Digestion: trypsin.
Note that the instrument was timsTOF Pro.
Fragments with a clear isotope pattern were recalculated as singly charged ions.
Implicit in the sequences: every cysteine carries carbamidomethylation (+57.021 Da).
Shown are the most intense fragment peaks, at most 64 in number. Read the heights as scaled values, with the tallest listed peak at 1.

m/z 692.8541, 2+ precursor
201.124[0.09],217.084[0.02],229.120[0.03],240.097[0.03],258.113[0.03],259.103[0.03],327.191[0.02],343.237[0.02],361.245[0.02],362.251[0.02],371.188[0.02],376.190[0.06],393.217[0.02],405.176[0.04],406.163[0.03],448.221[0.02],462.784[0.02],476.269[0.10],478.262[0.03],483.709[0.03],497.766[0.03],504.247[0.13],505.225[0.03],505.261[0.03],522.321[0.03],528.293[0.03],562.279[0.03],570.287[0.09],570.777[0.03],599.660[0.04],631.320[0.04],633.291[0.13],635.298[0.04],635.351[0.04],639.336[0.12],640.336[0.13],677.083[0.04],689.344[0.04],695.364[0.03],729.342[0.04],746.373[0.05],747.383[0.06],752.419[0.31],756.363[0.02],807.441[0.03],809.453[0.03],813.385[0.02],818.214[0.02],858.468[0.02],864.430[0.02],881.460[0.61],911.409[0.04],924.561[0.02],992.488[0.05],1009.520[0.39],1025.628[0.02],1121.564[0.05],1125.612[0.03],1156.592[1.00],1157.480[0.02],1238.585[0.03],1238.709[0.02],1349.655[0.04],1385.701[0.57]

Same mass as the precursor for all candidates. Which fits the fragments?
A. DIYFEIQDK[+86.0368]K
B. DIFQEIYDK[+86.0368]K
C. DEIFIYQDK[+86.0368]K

DIFQEIYDK[+86.0368]K, option B. For the b and y ions, the match counts are 6 for A, 15 for B and 5 for C.

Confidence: 85%
Matched peaks: 361.25 -> y2, 476.27 -> y3, 639.34 -> y4, 752.42 -> y5, 881.46 -> y6, 1009.52 -> y7, 505.26 -> y7++, 1156.59 -> y8, 635.35 -> y9++, 229.12 -> b2, 376.19 -> b3, 504.25 -> b4, 633.29 -> b5, 746.37 -> b6, 1238.59 -> b9, 343.24 -> y2-H2O, 864.43 -> y6-NH3, 992.49 -> y7-NH3, 570.29 -> y8-NH3++, 729.34 -> b6-NH3, 201.12 -> a2, 405.18 -> internal FQE